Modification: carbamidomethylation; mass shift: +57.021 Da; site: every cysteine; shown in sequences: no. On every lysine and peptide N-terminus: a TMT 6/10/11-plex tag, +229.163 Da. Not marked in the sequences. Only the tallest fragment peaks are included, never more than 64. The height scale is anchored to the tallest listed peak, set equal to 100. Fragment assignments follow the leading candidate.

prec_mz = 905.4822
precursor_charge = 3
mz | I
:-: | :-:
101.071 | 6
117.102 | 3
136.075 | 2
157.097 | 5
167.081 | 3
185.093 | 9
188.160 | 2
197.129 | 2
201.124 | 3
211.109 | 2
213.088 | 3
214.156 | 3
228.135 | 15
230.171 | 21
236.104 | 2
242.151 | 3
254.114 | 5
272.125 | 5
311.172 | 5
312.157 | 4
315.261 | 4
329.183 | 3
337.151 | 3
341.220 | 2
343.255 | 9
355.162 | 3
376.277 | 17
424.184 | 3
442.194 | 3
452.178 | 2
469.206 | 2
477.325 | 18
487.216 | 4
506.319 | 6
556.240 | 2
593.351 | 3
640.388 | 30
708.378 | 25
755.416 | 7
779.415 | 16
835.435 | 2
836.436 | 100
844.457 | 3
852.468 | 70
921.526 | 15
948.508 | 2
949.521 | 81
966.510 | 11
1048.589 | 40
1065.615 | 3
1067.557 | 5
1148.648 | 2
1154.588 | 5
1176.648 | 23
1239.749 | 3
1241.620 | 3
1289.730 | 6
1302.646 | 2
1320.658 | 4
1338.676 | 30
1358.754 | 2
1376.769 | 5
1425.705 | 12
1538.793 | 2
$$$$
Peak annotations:
| m/z | ion |
|---|---|
| 376.277 | y1 +K |
| 477.325 | y2 +T |
| 640.388 | y3 +Y |
| 755.416 | y4 +D |
| 852.468 | y5 +P |
| 966.510 | y6 +N |
| 1067.557 | y7 +T |
| 1154.588 | y8 +S |
| 1241.620 | y9 +S |
| 1338.676 | y10 +P |
| 1425.705 | y11 +S |
| 1538.793 | y12 +I |
| 343.255 | b1 +I |
| 506.319 | b2 +Y |
| 593.351 | b3 +S |
| 708.378 | b4 +D |
| 779.415 | b5 +A |
| 836.436 | b6 +G |
| 949.521 | b7 +I |
| 1048.589 | b8 +V |
| 1176.648 | b9 +Q |
| 1289.730 | b10 +I |
| 1376.769 | b11 +S |
| 835.435 | y5-NH3 |
| 948.508 | y6-H2O |
| 1320.658 | y10-H2O |
| 1358.754 | b11-H2O |
| 315.261 | a1 |
| 921.526 | a7 |
| 1148.648 | a9 |
| 157.097 | int. SP-CO |
| 167.081 | int. SP-H2O |
| 185.093 | int. SP |
| 201.124 | int. IS |
| 213.088 | int. PD |
| 214.156 | int. QI-CO |
| 228.135 | int. VQ |
| 242.151 | int. QI |
| 254.114 | int. SPS-H2O |
| 272.125 | int. SPS |
| 311.172 | int. QIS-H2O |
| 329.183 | int. QIS |
| 341.220 | int. IVQ |
| 487.216 | int. PSSTN |
| 101.071 | Q immonium |
| 136.075 | Y immonium |
| 230.171 | intact tag |
Leading candidate: IYSDAGIVQISPSSTNPDYTK
Probability correct: 0.99
Not ruled out: none close
Formula: C115[13C]8H194N26[15N]2O40
Calculated monoisotopic mass: 2713.4216 Da
Bond coverage: 20 of 20
Organism: Cupriavidus necator
Measured neutral mass: 2713.425 Da

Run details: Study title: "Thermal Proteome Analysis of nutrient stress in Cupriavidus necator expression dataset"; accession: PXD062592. The sample is from Cupriavidus necator H16. Proteolysis: trypsin. Instrument used: Q Exactive. Note that fragments of known charge are reported as if singly charged.